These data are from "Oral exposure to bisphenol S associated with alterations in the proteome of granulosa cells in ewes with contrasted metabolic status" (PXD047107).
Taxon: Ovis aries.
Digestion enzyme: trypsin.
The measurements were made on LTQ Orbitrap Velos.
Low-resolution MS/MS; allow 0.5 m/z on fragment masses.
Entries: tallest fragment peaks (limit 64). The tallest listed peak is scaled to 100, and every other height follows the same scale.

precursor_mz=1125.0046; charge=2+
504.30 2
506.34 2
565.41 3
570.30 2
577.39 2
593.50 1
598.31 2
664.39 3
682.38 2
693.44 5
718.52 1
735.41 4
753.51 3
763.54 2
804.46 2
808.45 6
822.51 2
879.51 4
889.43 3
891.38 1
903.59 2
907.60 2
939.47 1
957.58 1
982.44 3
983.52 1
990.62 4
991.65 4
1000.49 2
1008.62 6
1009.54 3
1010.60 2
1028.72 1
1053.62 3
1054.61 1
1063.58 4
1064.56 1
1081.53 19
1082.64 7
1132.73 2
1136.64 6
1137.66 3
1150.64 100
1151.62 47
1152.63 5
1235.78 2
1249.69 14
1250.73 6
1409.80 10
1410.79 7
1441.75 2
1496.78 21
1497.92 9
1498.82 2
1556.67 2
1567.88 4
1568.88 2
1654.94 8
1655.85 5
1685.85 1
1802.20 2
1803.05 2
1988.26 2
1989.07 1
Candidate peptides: {"AAASFFSASC(+57.02)VPC(+71.04)ADQSSFPK": 0.75}
Neutral mass: 2247.995 Da
Fragment matches:
504.30 2 ?
506.34 2 ?
565.41 3 y5
570.30 2 ?
577.39 2 b6-H2O
593.50 1 ?
598.31 2 ?
664.39 3 b7-H2O
682.38 2 b7
693.44 5 y6
718.52 1 ?
735.41 4 b8-H2O
753.51 3 b8
763.54 2 ?
804.46 2 ?
808.45 6 y7
822.51 2 b9-H2O
879.51 4 y8
889.43 3 ?
891.38 1 ?
903.59 2 ?
907.60 2 ?
939.47 1 ?
957.58 1 ?
982.44 3 b10-H2O
983.52 1 ?
990.62 4 ?
991.65 4 ?
1000.49 2 b10
1008.62 6 ?
1009.54 3 ?
1010.60 2 ?
1028.72 1 ?
1053.62 3 y9
1054.61 1 y9 isotope
1063.58 4 ?
1064.56 1 ?
1081.53 19 b11-H2O
1082.64 7 b11-H2O isotope
1132.73 2 ?
1136.64 6 ?
1137.66 3 ?
1150.64 100 y10
1151.62 47 y10 isotope
1152.63 5 ?
1235.78 2 ?
1249.69 14 y11
1250.73 6 y11 isotope
1409.80 10 y12
1410.79 7 y12 isotope
1441.75 2 b14
1496.78 21 y13
1497.92 9 y13 isotope
1498.82 2 ?
1556.67 2 ?
1567.88 4 y14
1568.88 2 y14 isotope
1654.94 8 y15
1655.85 5 y15 isotope
1685.85 1 ?
1802.20 2 ?
1803.05 2 ?
1988.26 2 ?
1989.07 1 ?